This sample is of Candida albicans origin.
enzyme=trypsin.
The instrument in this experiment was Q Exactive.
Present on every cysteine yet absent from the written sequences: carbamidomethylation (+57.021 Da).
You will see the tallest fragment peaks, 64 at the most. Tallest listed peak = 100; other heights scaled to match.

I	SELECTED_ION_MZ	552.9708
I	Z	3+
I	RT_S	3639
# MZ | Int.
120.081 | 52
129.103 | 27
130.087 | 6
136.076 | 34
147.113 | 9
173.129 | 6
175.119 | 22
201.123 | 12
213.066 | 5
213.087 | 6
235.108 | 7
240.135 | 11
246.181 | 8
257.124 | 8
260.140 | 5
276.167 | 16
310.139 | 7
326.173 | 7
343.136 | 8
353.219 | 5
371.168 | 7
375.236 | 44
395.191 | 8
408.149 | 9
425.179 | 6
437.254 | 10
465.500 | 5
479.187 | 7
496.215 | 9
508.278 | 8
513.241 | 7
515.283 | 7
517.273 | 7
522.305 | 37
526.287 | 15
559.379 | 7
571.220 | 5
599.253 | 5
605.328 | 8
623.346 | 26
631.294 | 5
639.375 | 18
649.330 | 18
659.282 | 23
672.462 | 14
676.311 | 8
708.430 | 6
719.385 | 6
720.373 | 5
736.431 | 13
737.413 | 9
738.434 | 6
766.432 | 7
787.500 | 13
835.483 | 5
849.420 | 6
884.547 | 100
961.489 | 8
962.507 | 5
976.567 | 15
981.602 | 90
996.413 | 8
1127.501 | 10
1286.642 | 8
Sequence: AANQGAYPPDLSLIVK
Match confidence: 0.99
Competing matches: none found
Modifications: none; Molecular formula: C75H121N19O23; Monoisotopic mass: 1655.8883 Da; Precursor mass error: +1.4 ppm; Intensity explained: 47%; Bond coverage: 9 of 15; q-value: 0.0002; Source protein: Cytochrome b-c1 complex catalytic subunit, mitochondrial (CYT1, A0A1D8PHA3); Position in protein: 148-163; Precursor neutral mass: 1655.891 Da
Ion assignments:
* 147.113 = y1 +K
* 246.181 = y2 +V
* 559.379 = y5 +SLI
* 672.462 = y6 +L
* 787.500 = y7 +D
* 884.547 = y8 +P
* 981.602 = y9 +P
* 257.124 = b3 +AAN
* 513.241 = b6 +QGA
* 676.311 = b7 +Y
* 129.103 = y1-H2O
* 130.087 = y1-NH3
* 425.179 = b5-NH3
* 496.215 = b6-NH3
* 659.282 = b7-NH3
* 310.139 = internal PPD
* 326.173 = internal PDL
* 371.168 = internal ANQG
* 526.287 = internal PDLSL
* 639.375 = internal PDLSLI
* 136.076 = Y immonium